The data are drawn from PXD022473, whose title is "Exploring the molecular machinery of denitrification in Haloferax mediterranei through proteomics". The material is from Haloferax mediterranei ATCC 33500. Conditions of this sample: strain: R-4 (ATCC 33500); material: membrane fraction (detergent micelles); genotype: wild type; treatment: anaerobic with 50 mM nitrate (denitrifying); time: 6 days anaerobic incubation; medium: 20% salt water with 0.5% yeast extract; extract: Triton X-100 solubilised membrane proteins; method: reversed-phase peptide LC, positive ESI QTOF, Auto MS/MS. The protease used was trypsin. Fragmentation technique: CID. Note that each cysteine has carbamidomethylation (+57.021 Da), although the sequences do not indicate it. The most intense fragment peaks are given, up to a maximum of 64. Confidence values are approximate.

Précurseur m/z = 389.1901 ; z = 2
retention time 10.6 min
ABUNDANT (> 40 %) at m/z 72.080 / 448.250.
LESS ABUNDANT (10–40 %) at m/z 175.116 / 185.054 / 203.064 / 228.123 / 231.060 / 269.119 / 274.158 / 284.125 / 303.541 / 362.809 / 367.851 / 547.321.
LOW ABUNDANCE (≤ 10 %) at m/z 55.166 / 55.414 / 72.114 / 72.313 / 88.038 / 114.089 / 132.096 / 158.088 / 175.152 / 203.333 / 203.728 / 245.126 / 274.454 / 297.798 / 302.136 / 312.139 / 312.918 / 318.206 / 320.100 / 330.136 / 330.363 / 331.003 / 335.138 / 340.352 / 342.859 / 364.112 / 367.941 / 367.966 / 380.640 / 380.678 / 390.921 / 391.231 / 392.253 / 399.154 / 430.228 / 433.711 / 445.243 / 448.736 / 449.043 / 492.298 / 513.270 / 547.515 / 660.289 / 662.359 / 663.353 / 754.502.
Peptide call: DDVSVSR
Estimated confidence: probable, 90%
Theoretical neutral mass: 776.3664 Da | Precursor error: -1.0 ppm | Explained intensity: 55% | Cleavages seen: 4 of 6 | Protein match: Alpha/beta hydrolase (mhpC, I3R2R5) | Species: Haloferax mediterranei | Neutral mass: 776.366 Da | Order not shown by the fragments: S4-S6
Labelled peaks: 72.080 = imm V; 88.038 = a1; 175.116 = y1; 203.064 = a2; 231.060 = b2; 245.126 = y2-NH3; 302.136 = a3; 330.136 = b3; 380.678 = precursor-NH3++; 399.154 = b4-H2O; 448.250 = y4; 547.321 = y5; 662.359 = y6